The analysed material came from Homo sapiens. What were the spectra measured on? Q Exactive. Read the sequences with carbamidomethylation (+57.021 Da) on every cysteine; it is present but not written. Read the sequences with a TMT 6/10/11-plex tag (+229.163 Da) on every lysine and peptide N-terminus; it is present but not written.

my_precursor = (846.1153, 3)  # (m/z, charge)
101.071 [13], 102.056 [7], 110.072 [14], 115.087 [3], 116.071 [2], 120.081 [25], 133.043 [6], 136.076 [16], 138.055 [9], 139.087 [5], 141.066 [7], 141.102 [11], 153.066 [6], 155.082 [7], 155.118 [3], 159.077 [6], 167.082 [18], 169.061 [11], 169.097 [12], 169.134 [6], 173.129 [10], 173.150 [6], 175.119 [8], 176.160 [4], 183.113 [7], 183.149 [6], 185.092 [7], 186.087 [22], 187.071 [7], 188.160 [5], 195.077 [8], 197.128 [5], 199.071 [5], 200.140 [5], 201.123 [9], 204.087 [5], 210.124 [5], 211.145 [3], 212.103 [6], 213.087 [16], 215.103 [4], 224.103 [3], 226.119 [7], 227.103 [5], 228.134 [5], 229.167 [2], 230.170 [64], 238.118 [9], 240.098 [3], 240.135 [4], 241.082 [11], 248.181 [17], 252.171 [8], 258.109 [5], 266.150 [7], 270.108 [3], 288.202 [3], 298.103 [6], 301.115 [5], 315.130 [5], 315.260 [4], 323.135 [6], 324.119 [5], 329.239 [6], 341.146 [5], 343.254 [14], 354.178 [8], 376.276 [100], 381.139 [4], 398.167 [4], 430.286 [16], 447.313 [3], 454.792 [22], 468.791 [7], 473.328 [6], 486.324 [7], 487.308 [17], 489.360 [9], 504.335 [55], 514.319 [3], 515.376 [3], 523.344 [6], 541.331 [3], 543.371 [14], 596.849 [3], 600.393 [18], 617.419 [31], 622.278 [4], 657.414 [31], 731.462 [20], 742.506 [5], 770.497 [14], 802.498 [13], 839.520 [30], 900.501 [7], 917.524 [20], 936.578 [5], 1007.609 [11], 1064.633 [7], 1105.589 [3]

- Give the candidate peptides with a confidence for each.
  LSLGGIS[Phospho]PAGQETVDANLQK
Est. probability: 99%
Runners-up: n/a

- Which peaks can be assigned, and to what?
  y1 376.276, whole tag 230.170, y2 504.335, b5 657.414, y3 617.419, b7-H3PO4 839.520, int GQ 186.087, y4 731.462, y6 917.524, b4 600.393, y2-NH3 487.308, b2 430.286, b3 543.371, b1 343.254, b6 770.497, y5 802.498, imm. Q 101.071, int PA 169.097, b9-H3PO4 1007.609, int PA-CO 141.102, int SL-CO 173.129, int SL 201.123, int PAGQ 354.178, imm. E 102.056, y2-H2O 486.324, int DA 187.071, b10-H3PO4 1064.633, int PAG 226.119, y6-NH3 900.501, int SL-H2O 183.113, int DA-CO 159.077, int QE 258.109, int DAN 301.115, int NL-CO 200.140, a6 742.506, b8-H3PO4 936.578, int GQE 315.130, int NL 228.134, a1 315.260, int VD 215.103, b9 1105.589, int QE-H2O 240.098, a3 515.376

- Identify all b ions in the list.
  b1, b2, b3, b4, b5, b6 and b9.